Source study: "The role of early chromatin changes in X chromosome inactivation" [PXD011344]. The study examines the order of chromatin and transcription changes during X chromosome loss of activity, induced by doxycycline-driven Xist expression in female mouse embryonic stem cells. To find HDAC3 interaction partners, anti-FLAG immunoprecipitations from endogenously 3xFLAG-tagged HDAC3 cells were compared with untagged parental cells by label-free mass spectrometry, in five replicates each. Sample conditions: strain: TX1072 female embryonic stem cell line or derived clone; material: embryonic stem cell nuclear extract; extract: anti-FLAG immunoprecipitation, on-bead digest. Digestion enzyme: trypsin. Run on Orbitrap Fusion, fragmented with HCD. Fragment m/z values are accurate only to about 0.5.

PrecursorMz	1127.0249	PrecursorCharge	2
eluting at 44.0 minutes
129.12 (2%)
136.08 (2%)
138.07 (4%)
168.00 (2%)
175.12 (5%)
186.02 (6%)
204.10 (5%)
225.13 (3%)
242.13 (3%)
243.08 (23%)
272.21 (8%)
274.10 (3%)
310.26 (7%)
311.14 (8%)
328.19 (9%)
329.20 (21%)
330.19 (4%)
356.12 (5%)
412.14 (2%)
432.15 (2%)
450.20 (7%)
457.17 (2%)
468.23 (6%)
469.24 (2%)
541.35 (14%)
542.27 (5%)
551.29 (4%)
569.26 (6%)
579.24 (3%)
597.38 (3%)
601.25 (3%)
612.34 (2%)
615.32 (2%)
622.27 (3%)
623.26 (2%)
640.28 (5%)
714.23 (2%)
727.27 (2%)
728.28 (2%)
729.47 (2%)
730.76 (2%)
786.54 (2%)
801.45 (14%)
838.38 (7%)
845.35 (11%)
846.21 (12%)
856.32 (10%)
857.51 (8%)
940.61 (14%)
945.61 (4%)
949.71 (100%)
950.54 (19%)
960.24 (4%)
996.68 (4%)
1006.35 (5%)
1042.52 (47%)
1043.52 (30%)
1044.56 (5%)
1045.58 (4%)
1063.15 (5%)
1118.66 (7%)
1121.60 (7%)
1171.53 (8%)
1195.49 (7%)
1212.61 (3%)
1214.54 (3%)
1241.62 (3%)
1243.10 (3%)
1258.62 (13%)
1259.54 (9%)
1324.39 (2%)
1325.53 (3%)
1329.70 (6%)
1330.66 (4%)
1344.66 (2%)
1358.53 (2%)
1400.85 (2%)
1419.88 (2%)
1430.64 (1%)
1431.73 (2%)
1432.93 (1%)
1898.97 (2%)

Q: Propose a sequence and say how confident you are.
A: ANGLPSGPETASEPGSPYPDGPR (0.99)

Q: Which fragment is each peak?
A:
y19^2+: 949.71
y10: 1042.52
y10 M+1: 1043.52
b3: 243.08
y3: 329.20
y5: 541.35
y19-H2O^2+: 940.61
y7: 801.45
y12: 1258.62
a4: 328.19
y12 M+1: 1259.54
y11: 1171.53
y3-H2O: 311.14
y2: 272.21
a7: 569.26
b2: 186.02
y13: 1329.70
y1: 175.12
y5 M+1: 542.27
b4: 356.12
y9: 945.61
y13 M+1: 1330.66
y12-NH3: 1241.62
b3-H2O: 225.13
b7: 597.38
b7-H2O: 579.24
b2-H2O: 168.00
immonium Y: 136.08
y14: 1430.64

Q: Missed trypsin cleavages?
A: No site was missed.